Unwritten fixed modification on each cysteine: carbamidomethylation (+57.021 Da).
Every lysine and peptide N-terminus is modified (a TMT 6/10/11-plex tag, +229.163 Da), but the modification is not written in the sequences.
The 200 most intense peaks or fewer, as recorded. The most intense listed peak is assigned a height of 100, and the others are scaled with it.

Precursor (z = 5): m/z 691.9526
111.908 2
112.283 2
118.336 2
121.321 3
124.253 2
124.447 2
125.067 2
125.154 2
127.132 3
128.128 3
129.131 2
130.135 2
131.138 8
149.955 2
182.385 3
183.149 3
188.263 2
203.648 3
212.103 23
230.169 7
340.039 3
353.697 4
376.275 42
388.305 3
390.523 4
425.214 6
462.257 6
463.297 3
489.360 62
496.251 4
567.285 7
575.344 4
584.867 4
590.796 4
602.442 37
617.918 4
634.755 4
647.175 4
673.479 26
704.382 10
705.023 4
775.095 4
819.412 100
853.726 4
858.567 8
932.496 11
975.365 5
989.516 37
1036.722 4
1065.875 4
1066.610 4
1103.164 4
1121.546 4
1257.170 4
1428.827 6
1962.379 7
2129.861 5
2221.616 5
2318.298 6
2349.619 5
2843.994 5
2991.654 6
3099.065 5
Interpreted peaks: y1 +K = 376.275 | y2 +L = 489.360 | y3 +I = 602.442 | y4 +A = 673.479 | y6 +NA = 858.567 | y9²⁺ +PNV = 584.867 | b2 +TM = 462.257 | b3 +L = 575.344 | b4 +E = 704.382 | b5 +D = 819.412 | b6 +L = 932.496 | b7 +G = 989.516 | int. PN = 212.103 | int. PNVN = 425.214 | int. PNVNA = 496.251 | int. PNVNAA = 567.285 | whole tag = 230.169 | tag reporter = 127.132 | tag reporter = 128.128 | tag reporter = 129.131 | tag reporter = 130.135 | tag reporter = 131.138
Interpretation: TMLEDLGMDDEGDDDPVPLPNVNAAILK
Probability: 0.90
Error: +0.4 ppm | Cleavages seen: 12 of 27 | Measured neutral mass: 3454.727 Da | Order not fixed by the main ion series: T1-M2, M8-L19, P20-V22, N23-A24

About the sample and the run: Sample source (organism): Homo sapiens. Sample conditions: strain: hiPSC-derived retinal pigment epithelium (from IMR-90 fibroblast iPSCs); material: cells. Proteins were subjected to digestion with trypsin. Recorded on Q Exactive. Processing: isotope clusters collapsed and converted to charge 1; other peaks left as measured.